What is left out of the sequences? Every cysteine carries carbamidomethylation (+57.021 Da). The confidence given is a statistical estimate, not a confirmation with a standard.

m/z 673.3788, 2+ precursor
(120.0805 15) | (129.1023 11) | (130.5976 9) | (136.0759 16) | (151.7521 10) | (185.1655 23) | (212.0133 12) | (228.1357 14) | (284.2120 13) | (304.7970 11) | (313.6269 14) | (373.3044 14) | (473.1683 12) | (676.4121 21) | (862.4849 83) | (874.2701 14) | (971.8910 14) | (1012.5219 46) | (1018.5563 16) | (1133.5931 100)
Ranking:
* VLDGVADGFIALR	very likely
Chemical formula: C61H100N16O18 | Theoretical neutral mass: 1344.7402 Da | Precursor error: +2.2 ppm | Backbone bonds with an ion: 4 of 12 | Observed mass: 1344.743 Da | Order not shown by the fragments: V1-L2, G4-V5, A6-D7, G8-R13
Peak identities: y6 at 676.4121, y8 at 862.4849, y10 at 1018.5563, y11 at 1133.5931, a2 at 185.1655, internal-GVA at 228.1357, F immonium at 120.0805

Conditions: The study covers Spodoptera frugiperda and Trichoplusia ni. Experimental condition: strain: High Five; material: cells; extract: tryptic peptides, high pH reversed-phase prefractionated; method: MaxQuant Andromeda peak list, HCD FTMS. Protease: trypsin. Where isotope peaks gave a fragment's charge, it was converted to its singly charged m/z.